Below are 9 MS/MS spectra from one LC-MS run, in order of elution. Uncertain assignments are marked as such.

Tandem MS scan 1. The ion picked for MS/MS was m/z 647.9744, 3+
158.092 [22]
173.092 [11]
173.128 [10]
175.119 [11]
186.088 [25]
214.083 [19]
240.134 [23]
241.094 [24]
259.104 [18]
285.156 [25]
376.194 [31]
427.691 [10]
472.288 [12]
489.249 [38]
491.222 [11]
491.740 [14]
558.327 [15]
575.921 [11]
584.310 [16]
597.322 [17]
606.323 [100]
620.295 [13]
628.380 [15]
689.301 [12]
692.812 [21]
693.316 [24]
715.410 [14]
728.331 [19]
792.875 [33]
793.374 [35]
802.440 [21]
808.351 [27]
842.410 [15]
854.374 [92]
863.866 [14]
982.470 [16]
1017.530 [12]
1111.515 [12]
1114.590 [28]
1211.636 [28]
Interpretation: [Carbamidomethyl]-NSVSLSWEKPEHDGGSR (prob. 70%)
Fragment matches:
158.092: y_1-NH3
175.119: y_1
241.094: b_2-H2O
259.104: b_2
376.194: y_4
427.691: y_8 2+
491.222: y_5
491.740: y_9 2+
692.812: y_12 2+
693.316: y_12 2+ 13C
792.875: y_14 2+
793.374: y_14 2+ 13C
842.410: y_15 2+
854.374: y_8
982.470: y_9
1111.515: y_10

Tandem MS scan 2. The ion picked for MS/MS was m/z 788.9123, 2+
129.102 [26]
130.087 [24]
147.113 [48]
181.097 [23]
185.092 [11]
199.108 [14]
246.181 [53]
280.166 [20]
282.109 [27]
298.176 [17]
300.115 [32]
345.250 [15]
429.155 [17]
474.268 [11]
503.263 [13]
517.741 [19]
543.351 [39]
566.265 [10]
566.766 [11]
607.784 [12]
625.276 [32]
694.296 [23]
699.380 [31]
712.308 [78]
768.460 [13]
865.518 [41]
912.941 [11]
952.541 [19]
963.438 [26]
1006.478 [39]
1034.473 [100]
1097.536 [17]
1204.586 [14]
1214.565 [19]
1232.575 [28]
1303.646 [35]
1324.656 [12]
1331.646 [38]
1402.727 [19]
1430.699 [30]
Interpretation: C[Pyro-carbamidomethyl]REPVSPPGAPTVVK (prob. 75%)
Fragment matches:
129.102: y_1-H2O
130.087: y_1-NH3
147.113: y_1
181.097: int. PT-H2O
185.092: int. SP
199.108: int. PT
246.181: y_2
280.166: int. PTV-H2O
298.176: int. PTV
300.115: b_2
345.250: y_3
429.155: b_3
517.741: b_10 2+
543.351: y_5
566.265: b_11 2+
566.766: b_11 2+ 13C
607.784: b_12-H2O 2+
625.276: b_5
694.296: b_6-H2O
712.308: b_6
768.460: y_8
865.518: y_9
952.541: y_10
963.438: b_9
1006.478: a_10
1034.473: b_10
1204.586: a_12
1214.565: b_12-H2O
1232.575: b_12
1303.646: a_13
1331.646: b_13
1430.699: b_14

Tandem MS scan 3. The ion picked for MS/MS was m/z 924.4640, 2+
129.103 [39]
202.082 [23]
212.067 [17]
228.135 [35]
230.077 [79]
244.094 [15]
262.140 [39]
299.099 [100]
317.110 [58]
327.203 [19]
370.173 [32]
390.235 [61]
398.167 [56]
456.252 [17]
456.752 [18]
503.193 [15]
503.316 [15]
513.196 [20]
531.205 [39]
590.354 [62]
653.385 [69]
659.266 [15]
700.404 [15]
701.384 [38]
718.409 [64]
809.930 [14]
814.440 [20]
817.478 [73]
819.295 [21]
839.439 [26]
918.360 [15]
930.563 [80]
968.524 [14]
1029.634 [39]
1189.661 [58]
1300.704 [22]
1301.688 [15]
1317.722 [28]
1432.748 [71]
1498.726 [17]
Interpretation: [Carbamidomethyl]-GDSVDQC[Carbamidomethyl]VLVQSIKDK (prob. 70%)
Fragment matches:
129.103: y_1-H2O
202.082: a_2
212.067: b_2-H2O
228.135: int. VQ
230.077: b_2
244.094: int. DQ
262.140: y_2
299.099: b_3-H2O
317.110: b_3
390.235: y_3
398.167: b_4-H2O
503.193: int. VDQC[Carbamidomethyl]
503.316: y_4
513.196: b_5-H2O
531.205: b_5
590.354: y_5
659.266: b_6
700.404: y_6-H2O
701.384: y_6-NH3
718.409: y_6
809.930: y_14 2+
817.478: y_7
819.295: b_7
918.360: b_8
930.563: y_8
1029.634: y_9
1189.661: y_10
1300.704: y_11-NH3
1317.722: y_11
1432.748: y_12

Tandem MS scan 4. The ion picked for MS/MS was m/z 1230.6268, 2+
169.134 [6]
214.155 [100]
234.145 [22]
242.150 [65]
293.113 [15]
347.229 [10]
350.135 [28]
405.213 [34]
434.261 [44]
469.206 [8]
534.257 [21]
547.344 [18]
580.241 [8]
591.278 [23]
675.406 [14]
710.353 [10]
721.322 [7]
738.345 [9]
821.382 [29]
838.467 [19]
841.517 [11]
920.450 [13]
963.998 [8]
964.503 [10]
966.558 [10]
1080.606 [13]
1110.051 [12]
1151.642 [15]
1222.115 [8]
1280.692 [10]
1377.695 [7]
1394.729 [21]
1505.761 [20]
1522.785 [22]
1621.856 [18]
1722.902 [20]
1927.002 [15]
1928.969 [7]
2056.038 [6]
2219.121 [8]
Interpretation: [Carbamidomethyl]-AIYEGFTVQNEANKYQISLSK (prob. 75%)
Fragment matches:
214.155: a_2
234.145: y_2
242.150: b_2
293.113: int. YE
347.229: y_3
350.135: int. YEG
405.213: b_3
434.261: y_4
534.257: b_4
547.344: y_5
591.278: b_5
675.406: y_6
710.353: a_6
738.345: b_6
821.382: b_7-H2O
838.467: y_7
920.450: b_8-H2O
963.998: y_17 2+
964.503: y_17 2+ 13C
966.558: y_8
1080.606: y_9
1110.051: y_19 2+
1151.642: y_10
1222.115: p-NH3 2+
1280.692: y_11
1377.695: y_12-NH3
1394.729: y_12
1505.761: y_13-NH3
1522.785: y_13
1621.856: y_14
1722.902: y_15
1927.002: y_17
2056.038: y_18

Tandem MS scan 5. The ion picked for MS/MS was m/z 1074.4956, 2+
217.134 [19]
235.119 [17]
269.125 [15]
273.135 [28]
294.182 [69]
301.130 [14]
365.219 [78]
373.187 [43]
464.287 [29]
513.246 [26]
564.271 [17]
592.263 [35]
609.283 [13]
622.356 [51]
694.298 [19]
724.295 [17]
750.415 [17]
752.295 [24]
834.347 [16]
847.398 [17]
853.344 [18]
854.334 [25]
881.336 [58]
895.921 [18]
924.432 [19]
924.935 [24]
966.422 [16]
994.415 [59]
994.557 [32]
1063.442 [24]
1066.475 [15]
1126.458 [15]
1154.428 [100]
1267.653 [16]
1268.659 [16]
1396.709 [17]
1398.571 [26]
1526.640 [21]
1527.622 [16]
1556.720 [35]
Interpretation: [Carbamidomethyl]-GWGPHC[Carbamidomethyl]EIC[Carbamidomethyl]PFQGTVAFK (prob. 60%)
Fragment matches:
235.119: int. PH
273.135: a_2
294.182: y_2
301.130: b_2
365.219: y_3
373.187: int. PFQ
464.287: y_4
564.271: a_5
592.263: b_5
622.356: y_6
724.295: a_6
750.415: y_7
752.295: b_6
834.347: b_14-NH3 2+
847.398: y_14 2+
853.344: a_7
881.336: b_7
895.921: y_15 2+
924.432: y_16 2+
924.935: y_16 2+ 13C
966.422: a_8
994.415: b_8
1267.653: y_11
1268.659: y_11 13C
1398.571: b_11
1526.640: b_12
1556.720: y_13

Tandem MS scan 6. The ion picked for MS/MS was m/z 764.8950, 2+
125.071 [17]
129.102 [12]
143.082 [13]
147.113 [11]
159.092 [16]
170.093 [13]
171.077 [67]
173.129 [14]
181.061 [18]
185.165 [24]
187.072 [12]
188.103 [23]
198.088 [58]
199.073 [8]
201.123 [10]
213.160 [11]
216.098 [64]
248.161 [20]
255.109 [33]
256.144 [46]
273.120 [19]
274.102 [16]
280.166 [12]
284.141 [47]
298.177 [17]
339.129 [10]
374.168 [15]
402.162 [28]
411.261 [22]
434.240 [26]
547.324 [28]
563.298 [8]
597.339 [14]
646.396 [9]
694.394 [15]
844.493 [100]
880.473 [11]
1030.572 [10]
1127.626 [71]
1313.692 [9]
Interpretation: [Carbamidomethyl]-ASGEPWPTVLWTK (prob. 70%)
Fragment matches:
129.102: y_1-H2O
147.113: y_1
159.092: immonium W
173.129: int. TV-CO
185.165: int. VL-CO
187.072: int. GE
188.103: a_2
198.088: b_2-H2O
201.123: int. TV
213.160: int. VL
216.098: b_2
248.161: y_2
255.109: b_3-H2O
256.144: int. PW-CO
273.120: b_3
274.102: int. SGE
280.166: int. PTV-H2O
284.141: int. PW
298.177: int. PTV
374.168: a_4
402.162: b_4
411.261: int. PTVL
434.240: y_3
547.324: y_4
597.339: int. PTVLW
646.396: y_5
694.394: int. PWPTVL
844.493: y_7
1030.572: y_8
1127.626: y_9
1313.692: y_11

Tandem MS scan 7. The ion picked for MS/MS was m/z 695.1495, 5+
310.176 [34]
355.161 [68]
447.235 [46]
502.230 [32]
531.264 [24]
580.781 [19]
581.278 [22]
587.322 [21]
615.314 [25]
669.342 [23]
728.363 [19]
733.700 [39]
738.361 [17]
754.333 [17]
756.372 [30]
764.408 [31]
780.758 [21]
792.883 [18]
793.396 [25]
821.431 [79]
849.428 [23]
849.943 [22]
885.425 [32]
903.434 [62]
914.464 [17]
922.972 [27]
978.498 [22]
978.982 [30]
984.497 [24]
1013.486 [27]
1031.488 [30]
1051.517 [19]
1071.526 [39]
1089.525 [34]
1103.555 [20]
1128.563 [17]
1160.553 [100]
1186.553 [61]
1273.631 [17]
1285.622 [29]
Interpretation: [Carbamidomethyl]-FLVHDSFWALPEQFLGNKVDSYGGFLHYK (prob. 55%); else FLVH[Carbamidomethyl]DSFWALPEQFLGNKVDSYGGFLHYK (prob. 20%)
Too few site-determining ions to place the modification firmly.
Fragment matches for the first candidate:
310.176: y_2
355.161: int. PEQ
447.235: y_3
502.230: int. PEQF
580.781: b_9 2+
581.278: b_9 2+ 13C
615.314: int. PEQFL
669.342: b_5
733.700: y_19 3+
738.361: b_6-H2O
756.372: b_6
764.408: y_6
821.431: y_7
849.428: y_15 2+
885.425: b_7-H2O
903.434: b_7
914.464: y_16-NH3 2+
922.972: y_16 2+
978.498: y_17-NH3 2+
984.497: y_8
1051.517: y_18 2+
1071.526: y_9
1089.525: b_8
1160.553: b_9
1186.553: y_10
1273.631: b_10
1285.622: y_11

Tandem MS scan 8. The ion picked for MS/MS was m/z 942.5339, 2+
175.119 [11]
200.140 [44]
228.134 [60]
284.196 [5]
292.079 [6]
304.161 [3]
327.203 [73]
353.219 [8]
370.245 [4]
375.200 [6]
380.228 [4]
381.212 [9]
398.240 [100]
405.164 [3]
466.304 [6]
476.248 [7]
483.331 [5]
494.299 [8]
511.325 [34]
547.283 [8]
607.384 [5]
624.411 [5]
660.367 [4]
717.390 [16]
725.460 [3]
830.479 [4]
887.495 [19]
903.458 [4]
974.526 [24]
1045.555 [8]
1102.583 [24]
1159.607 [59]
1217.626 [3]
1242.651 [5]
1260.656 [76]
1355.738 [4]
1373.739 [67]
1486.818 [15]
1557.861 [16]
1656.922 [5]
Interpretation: [Carbamidomethyl]-GLVAIITGGASGLGLATAER (prob. 55%)
Fragment matches:
175.119: y_1
200.140: a_2
228.134: b_2
284.196: int. LVA
304.161: y_2
327.203: b_3
370.245: a_4
375.200: y_3
380.228: b_4-H2O
398.240: b_4
476.248: y_4
483.331: a_5
511.325: b_5
547.283: y_5
624.411: b_6
660.367: y_6
717.390: y_7
725.460: b_7
830.479: y_8
887.495: y_9
974.526: y_10
1045.555: y_11
1102.583: y_12
1159.607: y_13
1242.651: y_14-H2O
1260.656: y_14
1355.738: y_15-H2O
1373.739: y_15
1486.818: y_16
1557.861: y_17
1656.922: y_18

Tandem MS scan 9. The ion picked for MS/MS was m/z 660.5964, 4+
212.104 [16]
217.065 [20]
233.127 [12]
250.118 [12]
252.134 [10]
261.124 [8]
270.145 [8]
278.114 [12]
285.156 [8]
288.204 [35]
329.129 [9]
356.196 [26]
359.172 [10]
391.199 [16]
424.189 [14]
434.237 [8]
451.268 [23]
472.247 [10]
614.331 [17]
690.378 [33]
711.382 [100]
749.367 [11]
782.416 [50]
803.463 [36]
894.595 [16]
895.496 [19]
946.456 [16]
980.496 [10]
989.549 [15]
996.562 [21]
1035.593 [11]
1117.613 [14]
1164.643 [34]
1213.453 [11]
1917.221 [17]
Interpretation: FGEGLLEAELAALC[Carbamidomethyl]PATLAPYYLR isolated at M+1 (prob. 90%)
Share of listed intensity explained: 60%; Species: Sus scrofa; Order taken from the database: F1-E9, L10-C14, P15-A16, L23-R24
Fragment matches:
233.127: int. PY-CO
252.134: int. PAT-H2O
261.124: int. PY
270.145: int. PAT
288.204: y_2
329.129: int. C[Carbamidomethyl]PA
356.196: y_5 2+
424.189: int. PYY
434.237: y_3-NH3
451.268: y_3
614.331: y_4
711.382: y_5
782.416: y_6
895.496: y_7
946.456: b_9
996.562: y_8
1164.643: y_10

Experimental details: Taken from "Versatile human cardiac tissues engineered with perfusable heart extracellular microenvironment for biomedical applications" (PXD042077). Species of origin: Sus scrofa domesticus. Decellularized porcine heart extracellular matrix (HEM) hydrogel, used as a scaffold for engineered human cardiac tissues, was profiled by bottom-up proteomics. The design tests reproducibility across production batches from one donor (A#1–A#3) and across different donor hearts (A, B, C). The sample: material: decellularized heart extracellular matrix hydrogel. Digested with trypsin. Setup: Q Exactive HF, HCD.